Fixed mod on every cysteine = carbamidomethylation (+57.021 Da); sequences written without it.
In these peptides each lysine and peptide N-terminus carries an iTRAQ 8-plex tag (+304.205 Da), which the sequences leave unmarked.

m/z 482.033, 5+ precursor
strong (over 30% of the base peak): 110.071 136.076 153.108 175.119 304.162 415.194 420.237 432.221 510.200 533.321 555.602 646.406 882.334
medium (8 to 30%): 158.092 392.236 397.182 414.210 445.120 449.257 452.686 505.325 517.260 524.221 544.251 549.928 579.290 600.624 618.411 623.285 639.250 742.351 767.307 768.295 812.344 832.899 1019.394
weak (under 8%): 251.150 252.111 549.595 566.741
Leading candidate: DLLHNEDRHDDYFQER
Estimated probability: 99%
Modified residues: only the fixed ones; Chemical formula: C96[13C]7H152N31[15N]O35; Cleavages seen: 11 of 15; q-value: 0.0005; From protein: Cleavage and polyadenylation specificity factor subunit 7 (Cpsf7, Q5XI29); Observed mass: 2405.129 Da
Labelled peaks:
b1 420.237
b11+++ 555.602
immonium H 110.071
y3 432.221
immonium Y 136.076
b2 533.321
y3-NH3 415.194
b3 646.406
y1 175.119
y2 304.162
y4 579.290
b10+++ 517.260
y1-NH3 158.092
b4++ 392.236
int. DRHD 524.221
b11++ 832.899
a3 618.411
a2 505.325
y3-H2O 414.210
y5 742.351
b5++ 449.257
y12++ 812.344
int. HN 252.111
int. LH 251.150

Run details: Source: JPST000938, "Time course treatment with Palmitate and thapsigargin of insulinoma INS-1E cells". The sample originates from Rattus rattus. Digested with trypsin. The instrument in this experiment was LTQ Orbitrap Velos; ions were fragmented by HCD.